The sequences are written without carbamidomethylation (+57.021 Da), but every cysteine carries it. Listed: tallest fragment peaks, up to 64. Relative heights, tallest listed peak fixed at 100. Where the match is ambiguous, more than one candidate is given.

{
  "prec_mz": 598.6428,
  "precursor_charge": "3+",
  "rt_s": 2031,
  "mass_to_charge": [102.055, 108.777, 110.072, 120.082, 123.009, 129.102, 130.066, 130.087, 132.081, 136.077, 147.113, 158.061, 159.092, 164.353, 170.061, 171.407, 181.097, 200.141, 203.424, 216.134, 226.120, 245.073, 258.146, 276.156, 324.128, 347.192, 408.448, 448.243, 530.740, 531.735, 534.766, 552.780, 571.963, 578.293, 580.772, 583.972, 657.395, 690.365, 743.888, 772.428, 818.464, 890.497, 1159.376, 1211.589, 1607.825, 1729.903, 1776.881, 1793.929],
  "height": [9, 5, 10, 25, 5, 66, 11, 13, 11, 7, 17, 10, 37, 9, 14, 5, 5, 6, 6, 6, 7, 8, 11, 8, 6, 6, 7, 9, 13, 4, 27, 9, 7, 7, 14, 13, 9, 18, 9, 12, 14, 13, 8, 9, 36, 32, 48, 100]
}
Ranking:
1. WSKM(ox)DQLAKELTAEK (prob. 98%)
Mods: oxidation on M4 | Molecular formula: C78H128N20O26S | Cleavages seen: 7 of 14 | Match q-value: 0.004 | Source protein: Chromogranin-A (CHGA, P10645) | Position in protein: 342-356
Fragment annotation:
m/z 129.10: y1-H2O
m/z 159.09: Imm-W
m/z 1607.83: y14
m/z 690.37: y6
m/z 147.11: y1
m/z 818.46: y7
m/z 130.09: y1-NH3
m/z 258.15: y2-H2O
m/z 130.07: y2-NH3++
m/z 552.78: b9++
m/z 448.24: y4
m/z 102.06: Imm-E
m/z 276.16: y2
m/z 347.19: y3
m/z 324.13: b5-NH3++

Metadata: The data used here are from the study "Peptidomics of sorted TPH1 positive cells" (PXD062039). Sample source (organism): Homo sapiens. Digestion: none; peptides measured without protease treatment. Acquired on Q Exactive.